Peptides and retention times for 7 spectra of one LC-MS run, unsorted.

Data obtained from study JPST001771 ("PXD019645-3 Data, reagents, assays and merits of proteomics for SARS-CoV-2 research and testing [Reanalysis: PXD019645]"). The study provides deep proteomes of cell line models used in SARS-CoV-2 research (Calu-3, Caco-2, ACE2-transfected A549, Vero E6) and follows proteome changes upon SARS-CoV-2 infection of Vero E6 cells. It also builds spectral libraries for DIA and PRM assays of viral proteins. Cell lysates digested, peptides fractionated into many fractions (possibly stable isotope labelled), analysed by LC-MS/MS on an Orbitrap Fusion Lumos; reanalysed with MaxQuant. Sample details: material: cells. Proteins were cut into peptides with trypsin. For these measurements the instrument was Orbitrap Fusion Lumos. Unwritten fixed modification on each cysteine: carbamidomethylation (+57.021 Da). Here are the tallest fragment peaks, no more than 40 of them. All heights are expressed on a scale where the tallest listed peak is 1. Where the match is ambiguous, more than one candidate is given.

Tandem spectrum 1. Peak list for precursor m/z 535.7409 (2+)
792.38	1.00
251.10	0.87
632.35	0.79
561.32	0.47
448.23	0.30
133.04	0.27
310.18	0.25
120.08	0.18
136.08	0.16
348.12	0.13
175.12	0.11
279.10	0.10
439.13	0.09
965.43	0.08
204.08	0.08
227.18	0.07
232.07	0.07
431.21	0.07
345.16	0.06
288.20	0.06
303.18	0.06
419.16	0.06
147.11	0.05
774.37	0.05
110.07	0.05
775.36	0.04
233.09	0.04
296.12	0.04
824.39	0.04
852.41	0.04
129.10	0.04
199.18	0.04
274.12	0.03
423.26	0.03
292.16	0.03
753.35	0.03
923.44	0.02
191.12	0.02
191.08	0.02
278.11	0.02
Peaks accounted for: y1 +R = 175.12, y2 +L = 288.20, y3 +C = 448.23, y4 +I = 561.32, y5 +A = 632.35, y6 +C = 792.38, b2 +DY = 279.10, b3 +C = 439.13, y3-NH3 = 431.21, y6-NH3 = 775.36, a2 = 251.10, internal-CA-CO = 204.08, internal-CA = 232.07, internal-IC = 274.12, internal-CAI = 345.16, C(cam) immonium = 133.04, Y immonium = 136.08
Best hit: DYCAICLR 0.99
Elution time: 9.4 minutes

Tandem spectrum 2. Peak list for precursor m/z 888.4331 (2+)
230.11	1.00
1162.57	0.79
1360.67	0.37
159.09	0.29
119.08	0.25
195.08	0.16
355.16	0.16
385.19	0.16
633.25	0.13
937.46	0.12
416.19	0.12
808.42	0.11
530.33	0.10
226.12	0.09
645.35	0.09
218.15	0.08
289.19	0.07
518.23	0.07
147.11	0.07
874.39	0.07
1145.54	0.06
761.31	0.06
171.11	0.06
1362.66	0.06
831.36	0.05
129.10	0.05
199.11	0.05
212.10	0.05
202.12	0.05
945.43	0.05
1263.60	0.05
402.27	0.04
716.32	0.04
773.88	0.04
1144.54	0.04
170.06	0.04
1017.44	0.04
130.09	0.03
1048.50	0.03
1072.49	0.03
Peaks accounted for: y1 +K = 147.11, y2 +A = 218.15, y3 +A = 289.19, y4 +L = 402.27, y5 +Q = 530.33, y6 +D = 645.35, y7 +Y = 808.42, y8 +E = 937.46, y10 +PQ = 1162.57, y12 +PT = 1360.67, y13(2+) +W = 773.88, b2 +TQ = 230.11, b3 +W = 416.19, y1-H2O = 129.10, y1-NH3 = 130.09, y9-NH3 = 1048.50, y10-NH3 = 1145.54, b2-H2O = 212.10, a2 = 202.12, internal-PT-CO = 171.11, internal-PT = 199.11, internal-PQ = 226.12, internal-PQE = 355.16, internal-WPT = 385.19, internal-PQEY = 518.23, internal-PQEYD = 633.25, internal-PQEYDQ = 761.31, W immonium = 159.09
Best hit: TQWPTPQEYDQLAAK 0.99
Elution time: 11.0 minutes

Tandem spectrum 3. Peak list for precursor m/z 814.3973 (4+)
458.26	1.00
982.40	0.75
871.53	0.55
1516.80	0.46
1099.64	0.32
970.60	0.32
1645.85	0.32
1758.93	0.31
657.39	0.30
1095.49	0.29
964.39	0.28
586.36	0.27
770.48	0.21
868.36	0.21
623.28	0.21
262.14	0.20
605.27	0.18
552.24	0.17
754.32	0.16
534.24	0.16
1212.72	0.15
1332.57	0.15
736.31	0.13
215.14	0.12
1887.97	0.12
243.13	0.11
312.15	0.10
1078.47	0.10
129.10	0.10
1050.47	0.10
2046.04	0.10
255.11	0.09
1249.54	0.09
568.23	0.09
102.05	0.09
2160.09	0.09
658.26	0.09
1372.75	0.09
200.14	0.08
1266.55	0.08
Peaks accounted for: y2 +DK = 262.14, y4 +PV = 458.26, y5 +K = 586.36, y6 +A = 657.39, y7 +L = 770.48, y8 +T = 871.53, y9 +V = 970.60, y10 +E = 1099.64, y11 +L = 1212.72, y12 +C = 1372.75, y14 +GS = 1516.80, y15 +E = 1645.85, y16 +L = 1758.93, y17 +E = 1887.97, y19 +GT = 2046.04, y20 +N = 2160.09, b5 = 552.24, b6 +A = 623.28, b7 +M = 754.32, b8 +N = 868.36, b9 +N = 982.40, b10 +L = 1095.49, b11(2+) +N = 605.27, b12 +G = 1266.55, b20(2+) = 1078.47, y1-H2O = 129.10, b7-H2O = 736.31, b9-H2O = 964.39, a1 = 102.05, internal-AK = 200.14, internal-TL = 215.14, internal-EL = 243.13, internal-PVD = 312.15
Best hit: EDAVHAMNNLNGTELEGSCLEVTLAKPVDK 0.99
Elution time: 12.0 minutes

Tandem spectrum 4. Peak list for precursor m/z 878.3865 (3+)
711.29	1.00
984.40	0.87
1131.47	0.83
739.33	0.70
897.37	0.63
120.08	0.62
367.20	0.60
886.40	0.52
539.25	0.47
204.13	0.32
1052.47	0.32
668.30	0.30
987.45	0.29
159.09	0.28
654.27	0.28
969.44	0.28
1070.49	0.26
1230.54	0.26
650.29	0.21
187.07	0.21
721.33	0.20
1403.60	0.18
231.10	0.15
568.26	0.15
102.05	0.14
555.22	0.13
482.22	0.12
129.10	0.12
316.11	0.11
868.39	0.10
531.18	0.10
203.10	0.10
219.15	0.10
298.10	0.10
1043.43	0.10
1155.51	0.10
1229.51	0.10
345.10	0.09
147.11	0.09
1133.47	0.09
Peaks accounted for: y1 +K = 147.11, y2 +G = 204.13, y3 +Y = 367.20, y4 +D = 482.22, y5 +G = 539.25, y6 +D = 654.27, y7 +G = 711.29, y8 +W = 897.37, y9 +S = 984.40, y10 +F = 1131.47, y11 +V = 1230.54, b6 = 555.22, b7 +L = 668.30, b8 +A = 739.33, b9 +F = 886.40, b10 +T = 987.45, b14 = 1403.60, y1-H2O = 129.10, b7-H2O = 650.29, b8-H2O = 721.33, b9-H2O = 868.39, b10-H2O = 969.44, b11-H2O = 1070.49, internal-EG = 187.07, internal-TT = 203.10, internal-TE = 231.10, internal-EGE-H2O = 298.10, internal-EGE = 316.11, internal-GDGD = 345.10, E immonium = 102.05, F immonium = 120.08, W immonium = 159.09
Best hit: GSDGHTLAFTTEGEVFSWGDGDYGK 0.99
Elution time: 13.2 minutes

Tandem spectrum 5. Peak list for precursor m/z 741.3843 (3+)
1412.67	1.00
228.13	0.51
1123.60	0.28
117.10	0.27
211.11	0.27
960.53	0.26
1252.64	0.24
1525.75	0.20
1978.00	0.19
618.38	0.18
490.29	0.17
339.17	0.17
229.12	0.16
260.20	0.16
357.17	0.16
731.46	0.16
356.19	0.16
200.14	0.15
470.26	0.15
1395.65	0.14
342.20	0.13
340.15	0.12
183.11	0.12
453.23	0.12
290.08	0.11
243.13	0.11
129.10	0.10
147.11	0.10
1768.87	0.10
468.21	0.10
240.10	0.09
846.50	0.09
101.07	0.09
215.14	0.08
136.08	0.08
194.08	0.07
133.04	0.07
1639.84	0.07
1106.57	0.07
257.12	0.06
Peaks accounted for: y1 +K = 147.11, y2 +L = 260.20, y4 +TE = 490.29, y5 +K = 618.38, y6 +L = 731.46, y7 +D = 846.50, y8 +N = 960.53, y9 +Y = 1123.60, y10 +E = 1252.64, y11 +C = 1412.67, y12 +I = 1525.75, b2 +VQ = 228.13, b3 +Q = 356.19, y1-H2O = 129.10, y9-NH3 = 1106.57, y11-NH3 = 1395.65, b2-NH3 = 211.11, b3-NH3 = 339.17, a2 = 200.14, internal-EL-CO = 215.14, internal-VE = 229.12, internal-EL = 243.13, internal-QQ = 257.12, internal-CE = 290.08, internal-VEL = 342.20, internal-QVE = 357.17, Q immonium = 101.07, C(cam) immonium = 133.04, Y immonium = 136.08
Best hit: VQQVELICEYNDLKTELK 0.99
Elution time: 12.1 minutes

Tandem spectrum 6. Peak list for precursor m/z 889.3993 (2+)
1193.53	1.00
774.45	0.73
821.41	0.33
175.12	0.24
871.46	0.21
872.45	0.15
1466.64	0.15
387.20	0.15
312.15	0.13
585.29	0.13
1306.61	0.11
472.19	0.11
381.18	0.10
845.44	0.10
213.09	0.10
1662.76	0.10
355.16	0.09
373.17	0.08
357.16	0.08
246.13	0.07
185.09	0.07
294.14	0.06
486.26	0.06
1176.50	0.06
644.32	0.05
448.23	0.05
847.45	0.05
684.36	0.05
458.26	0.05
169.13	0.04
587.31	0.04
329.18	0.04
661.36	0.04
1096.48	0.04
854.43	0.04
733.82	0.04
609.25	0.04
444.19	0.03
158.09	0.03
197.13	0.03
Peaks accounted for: y1 +R = 175.12, y3 +CL = 448.23, y4 +H = 585.29, y5 +V = 684.36, y6 +H = 821.41, y8 +CD = 1096.48, y10 +LP = 1306.61, y11 +C = 1466.64, y11(2+) = 733.82, y13 +PV = 1662.76, b2 +DP = 213.09, b3 +V = 312.15, b4 +C = 472.19, y1-NH3 = 158.09, y9-NH3 = 1176.50, b3-H2O = 294.14, a2 = 185.09, a4 = 444.19, internal-PV-CO = 169.13, internal-PV = 197.13, internal-PVC = 357.16
Best hit: DPVCLPCDHVHCLR 0.99
Elution time: 7.2 minutes

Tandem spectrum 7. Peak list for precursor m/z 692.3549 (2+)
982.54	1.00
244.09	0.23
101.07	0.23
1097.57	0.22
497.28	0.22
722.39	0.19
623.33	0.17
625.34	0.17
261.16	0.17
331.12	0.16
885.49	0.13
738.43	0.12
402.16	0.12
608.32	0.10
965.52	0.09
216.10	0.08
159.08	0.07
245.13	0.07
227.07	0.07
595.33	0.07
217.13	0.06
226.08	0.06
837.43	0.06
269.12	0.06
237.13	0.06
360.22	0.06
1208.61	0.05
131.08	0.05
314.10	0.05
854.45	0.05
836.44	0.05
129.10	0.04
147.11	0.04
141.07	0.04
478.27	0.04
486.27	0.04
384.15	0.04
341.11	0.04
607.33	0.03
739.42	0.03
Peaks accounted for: y1 +K = 147.11, y2 +N = 261.16, y3 +V = 360.22, y4 +H = 497.28, y5 +Q = 625.34, y7 +FL = 885.49, y8 +P = 982.54, y9 +D = 1097.57, b2 +AS = 159.08, b4 +QD = 402.16, y1-H2O = 129.10, y5-NH3 = 608.32, y8-NH3 = 965.52, y10-NH3 = 1208.61, b2-H2O = 141.07, b3-H2O = 269.12, b4-H2O = 384.15, a2 = 131.08, internal-SQ = 216.10, internal-PF-CO = 217.13, internal-HV = 237.13, internal-QD = 244.09, internal-PF = 245.13, internal-SQD = 331.12, internal-LQHV = 478.27, internal-PFLQ = 486.27, internal-PFLQH = 623.33, internal-PFLQHV = 722.39, Q immonium = 101.07
Best hit: ASQDPFLQHVNK 0.99
Elution time: 6.2 minutes